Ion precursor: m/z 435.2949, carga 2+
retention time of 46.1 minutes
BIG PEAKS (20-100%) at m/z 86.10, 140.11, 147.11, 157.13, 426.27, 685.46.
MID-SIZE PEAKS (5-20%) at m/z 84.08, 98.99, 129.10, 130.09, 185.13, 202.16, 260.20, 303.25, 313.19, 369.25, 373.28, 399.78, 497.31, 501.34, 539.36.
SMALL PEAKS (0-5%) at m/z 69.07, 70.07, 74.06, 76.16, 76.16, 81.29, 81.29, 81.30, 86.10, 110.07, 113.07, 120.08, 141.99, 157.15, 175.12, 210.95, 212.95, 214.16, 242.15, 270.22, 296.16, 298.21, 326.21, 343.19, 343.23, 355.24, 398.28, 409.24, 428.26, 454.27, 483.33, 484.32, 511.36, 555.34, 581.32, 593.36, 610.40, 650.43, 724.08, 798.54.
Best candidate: AIK(prop)QIIK - probable, 90%
Mods: propionylation on K3
Calculated mass: 868.5746 Da
Cleavages seen: 6 of 6
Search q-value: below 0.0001
Measured neutral mass: 868.575 Da
Order not shown by the fragments: none
Peak identities: 84.08 [K-NH3 immonium], 86.10 [L/I immonium], 129.10 [y(1)-H2O], 130.09 [y(1)-NH3], 147.11 [y(1)], 157.13 [a(2)], 185.13 [b(2)], 214.16 [QI-CO internal], 242.15 [QI internal], 260.20 [y(2)], 270.22 [IK(prop)-CO internal], 298.21 [IK(prop) internal], 313.19 [K(prop)Q internal], 343.23 [y(5)^2], 355.24 [QII internal], 369.25 [b(3)], 373.28 [y(3)], 399.78 [y(6)^2], 426.27 [IK(prop)Q internal], 483.33 [y(4)-H2O], 484.32 [y(4)-NH3], 497.31 [b(4)], 501.34 [y(4)], 539.36 [IK(prop)QI internal], 593.36 [b(5)-NH3], 610.40 [b(5)], 685.46 [y(5)], 798.54 [y(6)]

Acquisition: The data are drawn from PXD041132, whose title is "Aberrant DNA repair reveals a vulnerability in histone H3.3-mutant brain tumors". The sample comes from Homo sapiens. Digest: trypsin. MS2 spectra: HCD, acquired on Q Exactive HF.